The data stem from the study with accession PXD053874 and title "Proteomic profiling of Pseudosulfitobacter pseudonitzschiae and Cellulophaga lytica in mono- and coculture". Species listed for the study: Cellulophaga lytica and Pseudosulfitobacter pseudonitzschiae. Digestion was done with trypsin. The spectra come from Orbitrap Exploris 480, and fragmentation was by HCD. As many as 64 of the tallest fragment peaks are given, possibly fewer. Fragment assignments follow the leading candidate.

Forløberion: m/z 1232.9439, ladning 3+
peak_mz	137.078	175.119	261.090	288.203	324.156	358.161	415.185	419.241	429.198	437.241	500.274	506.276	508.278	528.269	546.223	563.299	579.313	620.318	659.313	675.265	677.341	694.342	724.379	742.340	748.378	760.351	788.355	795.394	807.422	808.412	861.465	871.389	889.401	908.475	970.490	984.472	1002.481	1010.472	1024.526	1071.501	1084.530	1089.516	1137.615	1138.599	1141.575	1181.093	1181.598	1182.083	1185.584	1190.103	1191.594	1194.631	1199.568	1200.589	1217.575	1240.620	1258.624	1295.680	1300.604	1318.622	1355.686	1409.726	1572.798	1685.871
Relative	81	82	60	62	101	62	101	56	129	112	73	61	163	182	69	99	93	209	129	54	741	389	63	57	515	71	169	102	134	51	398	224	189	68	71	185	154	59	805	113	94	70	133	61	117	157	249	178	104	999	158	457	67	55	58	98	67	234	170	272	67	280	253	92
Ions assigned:
175.12 y1
288.20 y2
419.24 y3
506.28 y4
563.30 y5
620.32 y6
677.34 y7
748.38 y8
861.47 y9
1024.53 y10
1137.62 y11
1194.63 y12
1295.68 y13
1409.73 y14
1572.80 y15
1685.87 y16
1141.58 y22^2
1190.10 y23^2
1240.62 y24^2
358.16 b3
429.20 b4
528.27 b5
659.31 b6
788.36 b7
889.40 b8
1002.48 b9
1089.52 b10
1217.58 b11
1318.62 b12
1084.53 y21-NH3^2
1181.09 y23-H2O^2
1181.60 y23-NH3^2
871.39 b8-H2O
984.47 b9-H2O
1071.50 b10-H2O
1199.57 b11-H2O
1300.60 b12-H2O
500.27 a5
760.35 a7
261.09 internal-ME
324.16 internal-PPE
415.19 internal-EDAV
437.24 internal-PPEL
508.28 internal-PPELA
579.31 internal-PPELAA
Candidates:
- IEDAVMETLSQTPPELAADIYNTGIYLAGGGSMLR 0.99
Error: +1.0 ppm
Explained intensity: 83%
Bond coverage: 27 of 34
Source protein: Cell shape-determining protein MreB (mreB, F0RCD1)
Position in protein: 264-298
Order taken from the database: I1-D3, P14-D19